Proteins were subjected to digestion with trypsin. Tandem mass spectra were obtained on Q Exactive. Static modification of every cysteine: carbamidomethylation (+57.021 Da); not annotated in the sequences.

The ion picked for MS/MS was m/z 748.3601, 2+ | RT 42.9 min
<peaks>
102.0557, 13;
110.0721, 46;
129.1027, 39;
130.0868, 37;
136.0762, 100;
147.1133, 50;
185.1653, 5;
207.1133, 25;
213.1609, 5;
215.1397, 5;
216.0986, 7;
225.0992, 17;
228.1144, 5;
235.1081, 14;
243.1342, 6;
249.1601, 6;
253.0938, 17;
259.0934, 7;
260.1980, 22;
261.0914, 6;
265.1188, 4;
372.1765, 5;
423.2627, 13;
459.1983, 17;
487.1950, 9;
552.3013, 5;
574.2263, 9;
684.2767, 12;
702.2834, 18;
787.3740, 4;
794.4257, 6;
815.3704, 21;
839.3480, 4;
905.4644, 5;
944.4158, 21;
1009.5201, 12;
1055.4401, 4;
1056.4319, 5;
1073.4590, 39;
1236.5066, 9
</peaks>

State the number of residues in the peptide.
12 residues in total.

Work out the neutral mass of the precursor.
M = (m/z − 1.00728) × 2 = 1494.706 Da.

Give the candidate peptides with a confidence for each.
1) YADHSQLEEYLK | very strong

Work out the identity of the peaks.
147.1133: y1 | 260.1980: y2 | 423.2627: y3 | 552.3013: y4 | 794.4257: y6 | 1009.5201: y8 | 235.1081: b2 | 487.1950: b4 | 574.2263: b5 | 702.2834: b6 | 815.3704: b7 | 944.4158: b8 | 1073.4590: b9 | 1236.5066: b10 | 129.1027: y1-H2O | 130.0868: y1-NH3 | 905.4644: y7-NH3 | 684.2767: b6-H2O | 1055.4401: b9-H2O | 1056.4319: b9-NH3 | 207.1133: a2 | 459.1983: a4 | 787.3740: a7 | 215.1397: int(LE-CO) | 216.0986: int(SQ) | 225.0992: int(HS) | 243.1342: int(LE) | 253.0938: int(DH) | 259.0934: int(EE) | 372.1765: int(LEE) | 102.0557: imm E | 110.0721: imm H | 136.0762: imm Y

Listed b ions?
b2, b4, b5, b6, b7, b8, b9 and b10.